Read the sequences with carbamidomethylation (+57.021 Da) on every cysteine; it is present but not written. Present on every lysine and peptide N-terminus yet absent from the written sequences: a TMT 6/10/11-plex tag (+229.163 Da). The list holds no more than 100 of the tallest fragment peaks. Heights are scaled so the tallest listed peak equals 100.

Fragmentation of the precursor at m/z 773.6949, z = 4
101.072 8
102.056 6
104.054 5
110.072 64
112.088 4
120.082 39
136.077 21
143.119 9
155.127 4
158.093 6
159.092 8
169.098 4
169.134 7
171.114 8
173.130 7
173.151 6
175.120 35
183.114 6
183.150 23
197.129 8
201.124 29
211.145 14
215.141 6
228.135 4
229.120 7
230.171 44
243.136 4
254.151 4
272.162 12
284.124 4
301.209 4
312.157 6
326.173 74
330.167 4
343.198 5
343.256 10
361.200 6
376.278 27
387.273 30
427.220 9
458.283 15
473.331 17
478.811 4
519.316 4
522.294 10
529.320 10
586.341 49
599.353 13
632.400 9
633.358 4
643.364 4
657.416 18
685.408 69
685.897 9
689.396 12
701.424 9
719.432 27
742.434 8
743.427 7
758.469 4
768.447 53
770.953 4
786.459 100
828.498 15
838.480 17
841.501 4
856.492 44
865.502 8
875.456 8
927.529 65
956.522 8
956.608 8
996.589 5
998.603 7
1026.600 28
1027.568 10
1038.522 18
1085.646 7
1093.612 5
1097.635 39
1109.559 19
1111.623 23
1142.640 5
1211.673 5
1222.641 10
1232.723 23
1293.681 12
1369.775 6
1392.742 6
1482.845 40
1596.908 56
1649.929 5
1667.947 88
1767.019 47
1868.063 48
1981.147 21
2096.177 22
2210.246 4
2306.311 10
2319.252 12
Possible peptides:
1. IDAGVTPLDLTVAGGLHFEKPDLVR, probability 99%
Monoisotopic mass: 3090.7483 Da
Precursor mass error: +0.7 ppm
Intensity explained: 66%
Neutral mass: 3090.750 Da
Ion assignments: {"y1+": 175.120, "y3+": 387.273, "y5+": 599.353, "y6+": 956.608, "y6++": 478.811, "y7+": 1085.646, "y8+": 1232.723, "y9+": 1369.775, "y12+": 1596.908, "y13+": 1667.947, "y14+": 1767.019, "y15+": 1868.063, "y16+": 1981.147, "y17+": 2096.177, "y19+": 2306.311, "b1+": 343.256, "b2+": 458.283, "b3+": 529.320, "b4+": 586.341, "b5+": 685.408, "b6+": 786.459, "b8+": 996.589, "b9+": 1111.623, "y1-NH3+": 158.093, "y13-H2O+": 1649.929, "b6-H2O+": 768.447, "b7-H2O+": 865.502, "b9-H2O+": 1093.612, "a5+": 657.416, "int(VA-CO)": 143.119, "int(VA)": 171.114, "int(VT-CO)": 173.130, "int(VT-H2O)": 183.114, "int(PL-CO)": 183.150, "int(LT-H2O)": 197.129, "int(VT)": 201.124, "int(PL)": 211.145, "int(LT)": 215.141, "int(AGV)": 228.135, "int(LD)": 229.120, "int(TVA-H2O)": 254.151, "int(TVA)": 272.162, "int(DLT-H2O)": 312.157, "int(PLD)": 326.173, "int(DLT)": 330.167, "int(TPLD)": 427.220, "imm(E)": 102.056, "imm(H)": 110.072, "imm(R-NH3)": 112.088, "imm(F)": 120.082, "intact tag": 230.171}

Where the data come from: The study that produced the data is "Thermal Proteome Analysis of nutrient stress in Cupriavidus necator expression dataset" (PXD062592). The biological source of the sample is Cupriavidus necator H16. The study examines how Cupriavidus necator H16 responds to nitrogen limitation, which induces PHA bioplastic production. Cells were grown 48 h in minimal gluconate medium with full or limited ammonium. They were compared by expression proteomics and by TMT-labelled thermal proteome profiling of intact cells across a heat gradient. Conditions of this sample: strain: H16; material: cells. Protein cleavage by trypsin. Data were collected on Q Exactive. Fragments with a clear isotope pattern were recalculated as singly charged ions.